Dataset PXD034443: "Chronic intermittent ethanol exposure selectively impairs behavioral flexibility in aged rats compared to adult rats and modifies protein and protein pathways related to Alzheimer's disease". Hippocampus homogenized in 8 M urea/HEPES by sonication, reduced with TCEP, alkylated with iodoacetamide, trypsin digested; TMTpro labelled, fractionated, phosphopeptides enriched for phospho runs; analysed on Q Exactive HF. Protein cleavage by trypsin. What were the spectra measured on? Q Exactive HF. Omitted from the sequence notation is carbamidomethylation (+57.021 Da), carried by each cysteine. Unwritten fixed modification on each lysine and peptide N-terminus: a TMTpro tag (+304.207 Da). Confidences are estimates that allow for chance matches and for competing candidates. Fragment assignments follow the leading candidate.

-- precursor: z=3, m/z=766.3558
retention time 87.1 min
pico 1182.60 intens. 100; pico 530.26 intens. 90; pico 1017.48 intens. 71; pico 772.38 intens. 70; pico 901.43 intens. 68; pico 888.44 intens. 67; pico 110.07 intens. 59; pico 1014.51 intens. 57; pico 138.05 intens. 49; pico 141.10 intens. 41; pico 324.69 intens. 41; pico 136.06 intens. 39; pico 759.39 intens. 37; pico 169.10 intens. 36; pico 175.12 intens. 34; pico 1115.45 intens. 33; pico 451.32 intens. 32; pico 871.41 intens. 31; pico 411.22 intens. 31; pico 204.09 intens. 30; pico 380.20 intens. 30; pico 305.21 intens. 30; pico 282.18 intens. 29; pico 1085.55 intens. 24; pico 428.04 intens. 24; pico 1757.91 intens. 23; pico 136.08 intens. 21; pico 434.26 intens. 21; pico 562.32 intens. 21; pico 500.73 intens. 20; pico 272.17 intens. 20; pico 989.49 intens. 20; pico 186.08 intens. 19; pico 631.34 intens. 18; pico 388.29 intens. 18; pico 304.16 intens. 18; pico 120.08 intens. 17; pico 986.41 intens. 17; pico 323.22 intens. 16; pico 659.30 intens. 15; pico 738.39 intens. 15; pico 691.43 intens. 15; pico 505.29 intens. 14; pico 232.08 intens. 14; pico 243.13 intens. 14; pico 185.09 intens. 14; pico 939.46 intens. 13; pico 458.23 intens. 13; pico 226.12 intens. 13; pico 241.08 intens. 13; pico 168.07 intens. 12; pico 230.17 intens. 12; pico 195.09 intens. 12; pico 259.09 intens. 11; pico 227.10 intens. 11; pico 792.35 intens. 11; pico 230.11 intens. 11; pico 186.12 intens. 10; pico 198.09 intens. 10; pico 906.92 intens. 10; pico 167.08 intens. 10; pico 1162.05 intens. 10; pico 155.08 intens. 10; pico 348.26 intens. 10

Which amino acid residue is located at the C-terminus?
Arginine [R].

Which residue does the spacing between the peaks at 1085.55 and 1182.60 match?
Gap: 97.05 | Match: proline (P) | Residue mass: 97.05

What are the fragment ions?
y1 +R	175.12
y2 +E	304.16
y4 +PE	530.26
y5 +E	659.30
y6 +L	772.38
y7 +E	901.43
y8 +L	1014.51
y9 +A	1085.55
y10 +P	1182.60
b1 +E	434.26
b2 +A	505.29
b3 +G	562.32
b6 +S(+79.97)QE	986.41
b7 +E	1115.45
b4-98	631.34
b5-98	759.39
b6-98	888.44
b7-98	1017.48
int(PA-28)	141.10
int(PA)	169.10
int(EP)	227.10
int(EE-18)	241.08
int(LE)	243.13
int(EE)	259.09
int(PAL)	282.18
int(EPAL)	411.22
intact tag	305.21

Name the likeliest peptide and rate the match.
EAGS(+79.97)QEEPALELEPEER - 0.99

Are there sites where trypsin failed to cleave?
The peptide contains none.